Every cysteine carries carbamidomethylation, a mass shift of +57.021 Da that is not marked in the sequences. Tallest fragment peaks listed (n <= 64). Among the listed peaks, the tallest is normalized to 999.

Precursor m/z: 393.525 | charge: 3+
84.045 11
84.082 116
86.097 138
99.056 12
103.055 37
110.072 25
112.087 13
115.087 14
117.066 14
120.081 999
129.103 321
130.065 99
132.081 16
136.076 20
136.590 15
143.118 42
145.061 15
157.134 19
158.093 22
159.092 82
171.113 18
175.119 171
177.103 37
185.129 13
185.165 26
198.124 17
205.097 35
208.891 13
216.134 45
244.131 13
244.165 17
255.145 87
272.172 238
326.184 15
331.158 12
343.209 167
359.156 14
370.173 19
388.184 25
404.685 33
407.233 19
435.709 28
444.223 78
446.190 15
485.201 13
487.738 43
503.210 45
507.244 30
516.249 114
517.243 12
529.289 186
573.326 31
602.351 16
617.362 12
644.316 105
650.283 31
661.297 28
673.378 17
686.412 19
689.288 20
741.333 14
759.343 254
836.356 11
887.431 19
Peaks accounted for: 84.082 [imm. K-NH3] | 112.087 [imm. R-NH3] | 117.066 [internal GS-CO] | 120.081 [imm. F] | 136.590 [y2(2+)] | 145.061 [internal GS] | 158.093 [y1-NH3] | 159.092 [imm. W] | 175.119 [y1] | 177.103 [a2] | 198.124 [internal SK-H2O] | 205.097 [b2] | 216.134 [internal SK] | 244.131 [internal KD] | 255.145 [y2-NH3] | 272.172 [y2] | 326.184 [y3-NH3] | 343.209 [y3] | 359.156 [internal KDD] | 388.184 [internal GSKD] | 435.709 [y7-NH3(2+)] | 444.223 [y7(2+)] | 446.190 [internal SKDD] | 487.738 [y8(2+)] | 507.244 [y9-H2O(2+)] | 516.249 [y9(2+)] | 517.243 [b5-H2O] | 529.289 [y4] | 644.316 [y5] | 650.283 [b6] | 741.333 [y6-H2O] | 759.343 [y6] | 836.356 [b7] | 887.431 [y7]
Peptide: FGSKDDWAPR, almost certain, 99%
Modifications: none; Formula: C53H75N15O16; Bonds covered: 9 of 9; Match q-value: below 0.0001; Order taken from the database: none

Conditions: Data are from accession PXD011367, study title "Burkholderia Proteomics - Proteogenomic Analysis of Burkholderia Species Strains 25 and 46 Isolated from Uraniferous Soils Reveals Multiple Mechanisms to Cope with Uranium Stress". The sample material stems from Burkholderia sp. H5.7(2011). Two Burkholderia strains isolated from uranium-contaminated soil were grown in microcosms with or without uranyl nitrate to study how they cope with uranium stress. Cell proteomes from treated and untreated cultures at day 1, the time of maximum uranium depletion, were compared by label-free shotgun proteomics alongside genome sequencing. Conditions of this sample: strain: SRS-46; genome: SAMN08567954; material: cells; treatment: untreated (no uranium); dose: 0 µM uranium; time: 1 day; medium: 4 M medium with 0.04% yeast extract. Proteolysis: trypsin. Spectra from Q Exactive.